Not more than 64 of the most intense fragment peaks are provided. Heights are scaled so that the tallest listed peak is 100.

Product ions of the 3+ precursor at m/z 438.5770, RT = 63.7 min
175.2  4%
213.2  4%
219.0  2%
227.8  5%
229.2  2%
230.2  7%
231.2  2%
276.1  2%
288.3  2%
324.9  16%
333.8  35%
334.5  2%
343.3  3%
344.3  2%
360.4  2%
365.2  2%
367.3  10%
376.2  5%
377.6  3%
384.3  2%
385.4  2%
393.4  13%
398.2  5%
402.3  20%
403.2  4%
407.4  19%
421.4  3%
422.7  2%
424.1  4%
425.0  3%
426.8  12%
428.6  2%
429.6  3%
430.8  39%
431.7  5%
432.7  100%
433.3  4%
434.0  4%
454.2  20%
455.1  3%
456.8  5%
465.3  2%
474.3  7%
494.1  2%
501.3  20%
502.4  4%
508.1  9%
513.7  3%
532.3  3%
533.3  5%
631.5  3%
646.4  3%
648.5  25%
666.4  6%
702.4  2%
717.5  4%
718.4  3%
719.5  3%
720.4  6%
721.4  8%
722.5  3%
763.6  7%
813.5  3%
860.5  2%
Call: [TMT6plex]-HSPDFVNLR (confidence 99%)
Formula: C56[13C]4H93N16[15N]O16
Error: +0.1 ppm
Intensity explained: 69%
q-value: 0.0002
From protein: Nucleolar protein 10 (PAPYR_9278, A0ABQ8UDI8)
Protein's organism: Paratrimastix pyriformis
Ion assignments:
175.2  4% y1
213.2  4% n/a
219.0  2% n/a
227.8  5% n/a
229.2  2% n/a
230.2  7% n/a
231.2  2% n/a
276.1  2% n/a
288.3  2% y2
324.9  16% y5^2 or b4-18^2
333.8  35% b4^2
334.5  2% n/a
343.3  3% n/a
344.3  2% n/a
360.4  2% n/a
365.2  2% n/a
367.3  10% b1
376.2  5% n/a
377.6  3% n/a
384.3  2% y3-18
385.4  2% n/a
393.4  13% n/a
398.2  5% n/a
402.3  20% y3
403.2  4% y3 isotope
407.4  19% b5^2
421.4  3% n/a
422.7  2% n/a
424.1  4% n/a
425.0  3% n/a
426.8  12% n/a
428.6  2% n/a
429.6  3% n/a
430.8  39% y7^2
431.7  5% n/a
432.7  100% p-18^3
433.3  4% n/a
434.0  4% n/a
454.2  20% b2
455.1  3% b2 isotope
456.8  5% b6^2
465.3  2% n/a
474.3  7% y8^2
494.1  2% n/a
501.3  20% y4
502.4  4% y4 isotope
508.1  9% n/a
513.7  3% n/a
532.3  3% n/a
533.3  5% b3-18
631.5  3% n/a
646.4  3% n/a
648.5  25% y5
666.4  6% b4
702.4  2% n/a
717.5  4% n/a
718.4  3% n/a
719.5  3% n/a
720.4  6% n/a
721.4  8% n/a
722.5  3% n/a
763.6  7% n/a
813.5  3% b5
860.5  2% y7

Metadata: organism=Paratrimastix pyriformis. Sample details: material: cells; tmt channels: differential centrifugation subcellular fractions (LOPIT). The digest was prepared with trypsin. Acquisition: CID on Orbitrap Fusion. Fragments were measured at unit resolution, so match them within 0.5 m/z.